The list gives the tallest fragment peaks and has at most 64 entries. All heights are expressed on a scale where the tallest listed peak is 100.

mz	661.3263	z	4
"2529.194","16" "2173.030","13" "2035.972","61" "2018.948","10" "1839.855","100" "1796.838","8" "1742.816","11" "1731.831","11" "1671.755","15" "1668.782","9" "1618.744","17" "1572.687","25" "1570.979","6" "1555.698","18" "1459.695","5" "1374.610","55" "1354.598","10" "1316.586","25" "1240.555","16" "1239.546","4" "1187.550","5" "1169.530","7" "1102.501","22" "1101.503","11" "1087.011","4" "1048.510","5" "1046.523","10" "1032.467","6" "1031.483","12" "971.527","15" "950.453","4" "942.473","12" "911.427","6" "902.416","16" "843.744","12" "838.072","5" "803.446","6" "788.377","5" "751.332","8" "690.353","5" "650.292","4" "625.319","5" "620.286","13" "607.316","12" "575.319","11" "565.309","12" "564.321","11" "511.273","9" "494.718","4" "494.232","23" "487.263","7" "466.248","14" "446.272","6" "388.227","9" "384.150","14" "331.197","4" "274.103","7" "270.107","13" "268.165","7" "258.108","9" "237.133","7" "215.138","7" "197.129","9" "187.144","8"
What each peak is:
  1839.855 y16
  2035.972 y18
  1572.687 y13
  1102.501 y9
  1555.698 y13-NH3
  2529.194 y23
  902.416 y7
  1671.755 y14
  971.527 b10
  620.286 y10 2+
  2173.030 y19
  1031.483 y8
  607.316 b6
  843.744 y23 3+
  1742.816 y15
  1354.598 y11
  2018.948 y18-NH3
  511.273 y4
  197.129 internal PV
  258.108 internal GAE
  751.332 y12 2+
  268.165 internal VPA
  237.133 internal VH
  803.446 b8
  911.427 y16-H2O 2+
  625.319 y5
  788.377 y6
  1087.011 y19 2+
  1239.546 y10
Top hit: LGAEVHPVPAVAFDHAENYNHQAR, 0.99
Mass error: -0.9 ppm
Cleavages seen: 16 of 23
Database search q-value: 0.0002
From protein: Cysteine synthase 1 (BJF96_g3152, A0A2J8C8U2)
Location: 139-162
Taxon: Verticillium dahliae
Termini: one end was not made by the enzyme
Order taken from the database: G2-V5, P7-V8, H21-R24

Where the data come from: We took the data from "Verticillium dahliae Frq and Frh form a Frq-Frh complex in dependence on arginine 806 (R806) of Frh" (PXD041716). The analysed material came from Verticillium dahliae JR2. Sample conditions: strain: JR2; material: mycelium; medium: simulated xylem medium; time: 2 days; extract: GFP pull-down eluate. The sample was digested using trypsin. The spectra were recorded on Q Exactive HF. Note that fragments of known charge are reported as if singly charged.